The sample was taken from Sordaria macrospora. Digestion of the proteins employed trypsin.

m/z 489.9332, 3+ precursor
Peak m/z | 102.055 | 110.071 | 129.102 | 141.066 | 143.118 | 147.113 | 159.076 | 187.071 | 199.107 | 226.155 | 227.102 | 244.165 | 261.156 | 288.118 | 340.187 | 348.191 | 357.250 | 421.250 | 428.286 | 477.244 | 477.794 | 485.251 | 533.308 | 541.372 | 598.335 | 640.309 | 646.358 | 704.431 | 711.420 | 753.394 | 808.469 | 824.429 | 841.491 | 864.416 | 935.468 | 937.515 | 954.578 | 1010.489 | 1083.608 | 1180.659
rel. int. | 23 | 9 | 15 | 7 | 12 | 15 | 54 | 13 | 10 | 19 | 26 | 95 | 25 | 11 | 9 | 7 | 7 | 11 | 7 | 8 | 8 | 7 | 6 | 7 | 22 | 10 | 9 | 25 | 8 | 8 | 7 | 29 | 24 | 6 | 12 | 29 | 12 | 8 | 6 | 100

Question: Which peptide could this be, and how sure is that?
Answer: TGEPELHYLALPK
Estimated confidence: 99%

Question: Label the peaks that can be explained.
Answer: immonium E 102.055, immonium H 110.071, y1-H2O 129.102, b2-H2O 141.066, y1 147.113, b2 159.076, internal-GE 187.071, internal-EP-CO 199.107, y2-H2O 226.155, internal-EP 227.102, y2 244.165, b3 288.118, internal-PEL 340.187, internal-YLA 348.191, y3 357.250, y7^2+ 421.250, y4 428.286, internal-PELH 477.244, y8^2+ 477.794, internal-HYLA 485.251, y9-H2O^2+ 533.308, y5 541.372, internal-PELHY 640.309, y11-H2O^2+ 646.358, y6 704.431, internal-PELHYL 753.394, y7 841.491, y8 954.578